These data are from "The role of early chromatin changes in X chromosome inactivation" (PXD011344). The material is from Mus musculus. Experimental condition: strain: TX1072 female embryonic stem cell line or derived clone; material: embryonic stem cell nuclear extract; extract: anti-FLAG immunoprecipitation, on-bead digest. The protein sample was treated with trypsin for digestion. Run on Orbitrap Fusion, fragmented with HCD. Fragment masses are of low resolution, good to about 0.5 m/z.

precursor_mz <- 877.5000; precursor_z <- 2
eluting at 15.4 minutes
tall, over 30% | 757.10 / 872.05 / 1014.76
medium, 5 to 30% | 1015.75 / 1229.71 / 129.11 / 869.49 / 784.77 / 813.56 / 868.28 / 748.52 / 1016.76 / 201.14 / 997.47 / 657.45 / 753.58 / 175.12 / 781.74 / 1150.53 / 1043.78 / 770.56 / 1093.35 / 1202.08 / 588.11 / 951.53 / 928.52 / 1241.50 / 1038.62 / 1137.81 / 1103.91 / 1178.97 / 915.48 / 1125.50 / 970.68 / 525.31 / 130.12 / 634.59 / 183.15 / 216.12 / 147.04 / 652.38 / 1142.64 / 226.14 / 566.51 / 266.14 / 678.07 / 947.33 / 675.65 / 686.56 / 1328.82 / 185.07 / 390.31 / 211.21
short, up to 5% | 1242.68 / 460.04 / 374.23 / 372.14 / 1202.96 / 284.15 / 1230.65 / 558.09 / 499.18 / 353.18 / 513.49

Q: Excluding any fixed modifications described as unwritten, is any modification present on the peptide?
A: Modifications to report: none.

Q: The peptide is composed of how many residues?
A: It has 17 residues.

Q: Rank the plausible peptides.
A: KLPSVSQGANDVALAKR
Confidence in the match: secure
Other candidates: none found

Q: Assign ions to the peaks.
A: 175.12 [y1] | 374.23 [y3] | 657.45 [y6] | 1014.76 [y10] | 1142.64 [y11] | 1229.71 [y12] | 1328.82 [y13] | 757.10 [y15²⁺] | 813.56 [y16²⁺] | 525.31 [b5] | 997.47 [y10-NH3] | 1015.75 [y10+i] | 1230.65 [y12+i]

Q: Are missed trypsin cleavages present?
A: 2 found, after K1 and K16.

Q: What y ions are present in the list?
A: y1, y3, y6, y10, y11, y12, y13, y15 and y16.

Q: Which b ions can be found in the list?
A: b5.